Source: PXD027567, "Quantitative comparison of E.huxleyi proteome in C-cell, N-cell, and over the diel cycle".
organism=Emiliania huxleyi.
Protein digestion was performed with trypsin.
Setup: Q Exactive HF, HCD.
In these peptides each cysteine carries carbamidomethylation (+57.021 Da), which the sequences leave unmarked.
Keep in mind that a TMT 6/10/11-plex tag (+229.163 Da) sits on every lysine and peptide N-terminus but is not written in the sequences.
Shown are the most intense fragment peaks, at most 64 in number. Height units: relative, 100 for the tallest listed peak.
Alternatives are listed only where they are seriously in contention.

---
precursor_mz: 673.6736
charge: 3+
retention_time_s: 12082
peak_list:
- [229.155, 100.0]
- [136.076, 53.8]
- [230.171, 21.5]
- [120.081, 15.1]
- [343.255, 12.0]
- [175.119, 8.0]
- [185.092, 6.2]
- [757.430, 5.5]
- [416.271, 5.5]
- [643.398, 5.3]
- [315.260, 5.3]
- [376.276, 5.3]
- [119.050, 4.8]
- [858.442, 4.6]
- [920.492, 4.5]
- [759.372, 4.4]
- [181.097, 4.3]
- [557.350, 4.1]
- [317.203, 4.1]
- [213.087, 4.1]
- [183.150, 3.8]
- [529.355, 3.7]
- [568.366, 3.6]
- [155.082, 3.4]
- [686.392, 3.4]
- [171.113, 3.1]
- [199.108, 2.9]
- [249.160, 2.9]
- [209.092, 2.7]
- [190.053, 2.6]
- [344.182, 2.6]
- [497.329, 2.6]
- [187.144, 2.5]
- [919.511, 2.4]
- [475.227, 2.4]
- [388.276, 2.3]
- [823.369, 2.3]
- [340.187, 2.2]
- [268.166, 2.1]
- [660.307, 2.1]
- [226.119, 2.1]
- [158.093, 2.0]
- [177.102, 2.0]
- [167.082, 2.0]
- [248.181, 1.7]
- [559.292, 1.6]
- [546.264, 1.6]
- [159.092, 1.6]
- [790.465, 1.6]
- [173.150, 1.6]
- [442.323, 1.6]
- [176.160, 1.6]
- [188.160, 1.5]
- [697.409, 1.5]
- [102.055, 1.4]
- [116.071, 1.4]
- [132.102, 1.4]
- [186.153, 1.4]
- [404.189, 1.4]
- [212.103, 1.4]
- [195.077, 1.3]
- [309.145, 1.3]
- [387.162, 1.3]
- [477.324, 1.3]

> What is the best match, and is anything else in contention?
LVDEAYYLYNAANDR
Estimated probability: 0.99
Runners-up: n/a

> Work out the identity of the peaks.
102.055: E immonium | 136.076: Y immonium | 158.093: y(1)-17 | 175.119: y(1) | 230.171: whole tag | 315.260: a(1) | 343.255: b(1) | 387.162: y(3)-17 | 404.189: y(3) | 442.323: b(2) | 475.227: y(4) | 529.355: a(3) | 546.264: y(5) | 557.350: b(3) | 660.307: y(6) | 686.392: b(4) | 757.430: b(5) | 823.369: y(7) | 920.492: b(6)

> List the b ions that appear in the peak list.
b1, b2, b3, b4, b5 and b6.

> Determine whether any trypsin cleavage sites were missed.
The peptide contains none.

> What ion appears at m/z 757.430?
The annotation at m/z 757.430 is b(5), which stands for the first 5 residues (LVDEA), charge 1+.